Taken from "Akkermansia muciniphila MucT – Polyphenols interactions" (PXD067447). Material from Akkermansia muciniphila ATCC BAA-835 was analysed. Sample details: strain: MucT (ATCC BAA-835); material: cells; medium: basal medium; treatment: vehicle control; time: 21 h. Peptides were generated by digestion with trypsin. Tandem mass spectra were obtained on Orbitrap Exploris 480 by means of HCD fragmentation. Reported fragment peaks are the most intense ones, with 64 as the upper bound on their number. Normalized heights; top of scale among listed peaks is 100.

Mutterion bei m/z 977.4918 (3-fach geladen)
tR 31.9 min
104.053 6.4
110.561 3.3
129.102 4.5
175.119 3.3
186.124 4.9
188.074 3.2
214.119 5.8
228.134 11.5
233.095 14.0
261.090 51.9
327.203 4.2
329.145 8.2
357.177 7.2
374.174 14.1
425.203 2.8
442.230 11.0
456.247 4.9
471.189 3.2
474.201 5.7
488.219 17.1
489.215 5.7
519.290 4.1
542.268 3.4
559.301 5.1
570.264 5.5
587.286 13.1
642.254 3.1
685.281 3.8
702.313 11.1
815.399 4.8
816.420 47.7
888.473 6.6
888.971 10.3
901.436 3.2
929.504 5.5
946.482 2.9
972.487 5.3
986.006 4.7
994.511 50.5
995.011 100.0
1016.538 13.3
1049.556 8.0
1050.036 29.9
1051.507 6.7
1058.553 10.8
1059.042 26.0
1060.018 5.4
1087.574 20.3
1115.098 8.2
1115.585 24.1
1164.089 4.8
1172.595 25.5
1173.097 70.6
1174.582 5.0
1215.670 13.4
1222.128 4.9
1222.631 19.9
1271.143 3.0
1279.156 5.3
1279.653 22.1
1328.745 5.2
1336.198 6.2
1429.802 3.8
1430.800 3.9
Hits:
  MEINVDIQPDC[Propionamide]TATLKASIPAETTAAR | medium, 70%
Precursor neutral mass: 2929.454 Da
Peak annotations:
104.053,immonium M
175.119,y1
186.124,int(NV-CO)
214.119,int(NV)
228.134,int(IN)
233.095,a2
261.090,b2
327.203,int(INV)
329.145,int(NVD)
357.177,int(EIN)
374.174,b3
442.230,int(INVD)
456.247,y9-H2O(2+)
471.189,b4-NH3
488.219,b4
519.290,y5
570.264,b5-NH3
587.286,b5
685.281,b6-NH3
702.313,b6
815.399,b7
816.420,y8
888.473,y17(2+)
888.971,y17(2+) isotope
929.504,y9
994.511,y19(2+)
995.011,y19(2+) isotope
1016.538,y10
1050.036,y20-NH3(2+)
1087.574,y11
1164.089,y22-NH3(2+)
1172.595,y22(2+)
1215.670,y12
1222.128,y23(2+)
1279.156,y24(2+)
1328.745,y13
1429.802,y14
1430.800,y14 isotope